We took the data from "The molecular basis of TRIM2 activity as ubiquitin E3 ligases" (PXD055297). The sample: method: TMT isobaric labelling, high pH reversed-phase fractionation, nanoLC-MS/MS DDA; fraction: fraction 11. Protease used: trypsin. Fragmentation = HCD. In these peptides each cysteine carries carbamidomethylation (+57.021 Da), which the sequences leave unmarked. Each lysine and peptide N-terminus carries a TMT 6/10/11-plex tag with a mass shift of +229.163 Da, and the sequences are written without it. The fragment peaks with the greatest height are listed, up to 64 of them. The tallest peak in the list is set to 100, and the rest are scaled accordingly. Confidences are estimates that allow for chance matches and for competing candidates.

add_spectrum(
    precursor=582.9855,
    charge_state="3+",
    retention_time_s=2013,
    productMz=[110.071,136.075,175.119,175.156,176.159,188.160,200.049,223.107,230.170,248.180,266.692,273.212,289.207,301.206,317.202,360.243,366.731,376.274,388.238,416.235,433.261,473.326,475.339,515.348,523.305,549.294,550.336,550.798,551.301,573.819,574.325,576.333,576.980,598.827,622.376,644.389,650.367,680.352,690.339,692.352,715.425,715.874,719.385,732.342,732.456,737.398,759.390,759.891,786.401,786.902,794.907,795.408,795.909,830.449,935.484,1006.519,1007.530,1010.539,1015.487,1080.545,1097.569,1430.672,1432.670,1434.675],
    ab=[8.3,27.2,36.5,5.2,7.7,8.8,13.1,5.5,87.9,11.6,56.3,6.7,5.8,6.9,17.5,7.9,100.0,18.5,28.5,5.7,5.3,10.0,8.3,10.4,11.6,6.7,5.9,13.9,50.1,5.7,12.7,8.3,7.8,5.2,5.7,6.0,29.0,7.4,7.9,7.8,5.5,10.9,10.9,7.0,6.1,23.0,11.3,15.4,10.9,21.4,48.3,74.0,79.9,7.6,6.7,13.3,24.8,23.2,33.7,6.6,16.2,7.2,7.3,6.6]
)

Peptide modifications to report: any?
Nope.

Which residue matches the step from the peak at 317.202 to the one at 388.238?
The gap amounts to 71.036; the matching residue is alanine (A) at residue mass 71.037.

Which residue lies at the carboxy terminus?
That is arginine (R).

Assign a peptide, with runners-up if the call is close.
SAYVSYDAEKR, probability 0.99

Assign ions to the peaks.
136.075 = imm Y; 175.119 = y1; 230.170 = intact tag; 266.692 = y2 2+; 289.207 = a1; 317.202 = b1; 360.243 = a2; 366.731 = y4 2+; 388.238 = b2; 515.348 = y2-NH3; 523.305 = a3; 549.294 = y7 2+; 551.301 = b3; 576.980 = parent-H2O 3+; 598.827 = y8 2+; 622.376 = a4; 644.389 = y3-NH3; 650.367 = b4; 680.352 = y9 2+; 715.425 = y4-NH3; 715.874 = y10 2+; 719.385 = b5-H2O; 732.456 = y4; 737.398 = b5; 830.449 = y5-NH3; 1010.539 = y6; 1015.487 = b7; 1080.545 = y7-NH3; 1097.569 = y7

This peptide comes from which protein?
Transmembrane protein 106B (Tmem106b, Q80X71, Mus musculus), residues 131 to 141.

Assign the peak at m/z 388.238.
The ion b2 gives the peak at m/z 388.238; it corresponds to the first 2 residues (SA), charge 1+.

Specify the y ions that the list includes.
y1, y2, y4, y6, y7, y8, y9 and y10.